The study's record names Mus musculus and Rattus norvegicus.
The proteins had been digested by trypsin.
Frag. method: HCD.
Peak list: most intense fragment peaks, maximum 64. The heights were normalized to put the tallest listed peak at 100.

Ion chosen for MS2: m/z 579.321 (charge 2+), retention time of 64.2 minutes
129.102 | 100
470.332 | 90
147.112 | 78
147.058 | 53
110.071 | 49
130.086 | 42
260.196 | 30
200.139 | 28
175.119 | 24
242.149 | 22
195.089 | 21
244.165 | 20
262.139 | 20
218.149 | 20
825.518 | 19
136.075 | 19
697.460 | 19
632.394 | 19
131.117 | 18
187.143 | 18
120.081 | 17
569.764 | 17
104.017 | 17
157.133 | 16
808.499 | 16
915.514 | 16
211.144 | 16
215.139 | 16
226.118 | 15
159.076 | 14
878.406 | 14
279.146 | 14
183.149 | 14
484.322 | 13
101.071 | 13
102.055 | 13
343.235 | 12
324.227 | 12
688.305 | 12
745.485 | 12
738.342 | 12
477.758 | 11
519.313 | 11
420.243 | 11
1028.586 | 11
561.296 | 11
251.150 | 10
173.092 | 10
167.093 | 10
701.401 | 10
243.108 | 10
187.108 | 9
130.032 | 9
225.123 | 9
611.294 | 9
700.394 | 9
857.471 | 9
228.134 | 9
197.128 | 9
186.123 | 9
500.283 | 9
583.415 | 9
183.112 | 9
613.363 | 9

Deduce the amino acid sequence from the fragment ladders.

Taking the precursor at m/z 579.321 with its charge of 2+, we get a neutral mass of 1156.627 Da.

The y series is read from the C-terminus and starts from water plus a proton (19.018):
y1 147.112: +128.094 = K
y2 260.196: +113.084 = L/I
y4 470.332: +210.136 = a gap that fits L/I + P (order open)
y5 583.415: +113.083 = L/I
y6 697.460: +114.045 = N
y7 825.518: +128.058 = Q
Step from the final y ion to the whole peptide (MH+): 332.12 = unidentified residues

Starting from a proton (1.007), the b series reads from the N-terminus:
b2 159.076: +158.069 = a gap that fits A + S, or G + T (order open)
b(n) 688.305: +529.229 = unidentified residues

Between the cleavages of b 159.076 and y 825.518, by the precursor mass: 174.05 = perhaps S + S

Partial sequence: (158.069 Da)(174.05 Da)QNL(210.136 Da)LK. Any L could be I.

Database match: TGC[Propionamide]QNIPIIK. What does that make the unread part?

TG weighs 158.069, for the gap of 158.069.
C[Propionamide] weighs 174.046, for the gap of 174.05.
PI weighs 210.137, for the gap of 210.136.
Calculated mass 1156.627 Da; observed 1156.627 Da.

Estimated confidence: 90%
Fragment annotation: 147.112 [y1+]; 260.196 [y2+]; 470.332 [y4+]; 583.415 [y5+]; 697.460 [y6+]; 825.518 [y7+]; 500.283 [y8++]; 159.076 [b2+]; 688.305 [b6+]; 129.102 [y1-H2O+]; 130.086 [y1-NH3+]; 324.227 [IPI internal]; 101.071 [Imm-Q]